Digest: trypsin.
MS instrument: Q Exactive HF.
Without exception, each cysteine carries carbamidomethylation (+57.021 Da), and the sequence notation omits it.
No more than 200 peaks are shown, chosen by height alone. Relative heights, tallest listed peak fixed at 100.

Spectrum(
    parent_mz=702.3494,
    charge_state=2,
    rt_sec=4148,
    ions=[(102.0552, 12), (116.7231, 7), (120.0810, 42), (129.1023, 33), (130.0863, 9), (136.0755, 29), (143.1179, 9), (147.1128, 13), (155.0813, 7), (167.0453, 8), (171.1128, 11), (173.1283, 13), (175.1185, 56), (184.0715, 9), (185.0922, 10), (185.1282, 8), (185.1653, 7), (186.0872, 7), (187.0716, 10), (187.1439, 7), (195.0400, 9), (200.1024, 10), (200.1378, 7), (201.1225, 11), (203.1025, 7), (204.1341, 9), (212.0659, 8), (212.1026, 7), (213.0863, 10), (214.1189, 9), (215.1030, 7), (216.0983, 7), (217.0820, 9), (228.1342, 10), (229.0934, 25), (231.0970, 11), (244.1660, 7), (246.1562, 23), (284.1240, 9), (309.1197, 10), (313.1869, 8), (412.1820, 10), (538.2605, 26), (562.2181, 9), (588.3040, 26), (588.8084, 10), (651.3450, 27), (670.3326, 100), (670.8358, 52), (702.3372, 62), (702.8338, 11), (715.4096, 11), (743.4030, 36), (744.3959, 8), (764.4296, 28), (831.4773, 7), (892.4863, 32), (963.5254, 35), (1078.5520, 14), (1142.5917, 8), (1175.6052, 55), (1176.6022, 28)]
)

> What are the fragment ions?
175.1185 y1 +R | 246.1562 y2 +A | 538.2605 y4 +YE | 651.3450 y5 +I | 764.4296 y6 +L | 892.4863 y7 +Q | 963.5254 y8 +A | 1078.5520 y9 +D | 1175.6052 y10 +P | 588.3040 y10++ | 229.0934 b2 +NN | 212.0659 b2-NH3 | 309.1197 b3-NH3 | 185.0922 internal-PD-CO | 187.0716 internal-DA | 200.1024 internal-AQ | 212.1026 internal-NP | 213.0863 internal-PD | 284.1240 internal-PDA | 313.1869 internal-AQL | 412.1820 internal-PDAQ | 102.0552 imm E | 136.0755 imm Y | 588.8084 y10++ 13C | 1176.6022 y10 13C

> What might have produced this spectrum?
NNPDAQLIYEAR
Estimated confidence: very high, 99%

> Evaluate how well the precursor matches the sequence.
Theory gives m/z 702.3493; the error is then +0.1 ppm.

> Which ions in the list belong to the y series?
y1, y2, y4, y5, y6, y7, y8, y9 and y10.

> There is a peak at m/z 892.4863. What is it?
The ion at m/z 892.4863 is y7, corresponding to the last 7 residues (QLIYEAR), charge 1+.

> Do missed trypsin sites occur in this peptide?
The peptide contains none.